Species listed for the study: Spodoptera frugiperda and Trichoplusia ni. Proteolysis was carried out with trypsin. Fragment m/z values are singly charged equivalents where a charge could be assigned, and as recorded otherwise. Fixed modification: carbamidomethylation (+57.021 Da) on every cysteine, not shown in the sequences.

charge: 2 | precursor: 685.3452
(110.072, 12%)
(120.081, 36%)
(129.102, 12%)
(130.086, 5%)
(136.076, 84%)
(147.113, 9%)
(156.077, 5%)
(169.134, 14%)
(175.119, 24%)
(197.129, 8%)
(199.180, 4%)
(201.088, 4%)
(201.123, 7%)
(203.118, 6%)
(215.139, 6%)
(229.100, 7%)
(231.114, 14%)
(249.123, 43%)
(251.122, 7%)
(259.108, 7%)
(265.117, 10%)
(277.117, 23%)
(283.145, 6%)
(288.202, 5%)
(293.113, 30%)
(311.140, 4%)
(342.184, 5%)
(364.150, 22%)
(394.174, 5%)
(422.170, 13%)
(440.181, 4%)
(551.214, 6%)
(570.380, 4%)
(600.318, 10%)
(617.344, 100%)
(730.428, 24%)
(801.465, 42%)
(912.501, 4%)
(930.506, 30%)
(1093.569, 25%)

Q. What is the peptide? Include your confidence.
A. {"EFYEAIPMLTR": "99%"}

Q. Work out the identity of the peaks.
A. 120.081 = immonium F, 136.076 = immonium Y, 175.119 = y1+, 197.129 = int LT-H2O, 201.088 = int EA, 215.139 = int LT, 229.100 = int PM, 249.123 = a2+, 259.108 = b2-H2O+, 265.117 = int YE-CO, 277.117 = b2+, 283.145 = int FY-CO, 293.113 = int YE, 311.140 = int FY, 342.184 = int IPM, 364.150 = int YEA, 422.170 = b3-H2O+, 440.181 = b3+, 551.214 = b4-H2O+, 600.318 = y5-NH3+, 617.344 = y5+, 730.428 = y6+, 801.465 = y7+, 912.501 = y8-H2O+, 930.506 = y8+, 1093.569 = y9+

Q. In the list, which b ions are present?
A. b2 and b3.

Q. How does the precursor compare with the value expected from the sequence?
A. A theoretical m/z of 685.3447 puts the error at +0.8 ppm.

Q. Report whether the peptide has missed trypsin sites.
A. No.

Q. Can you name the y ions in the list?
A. y1, y5, y6, y7, y8 and y9.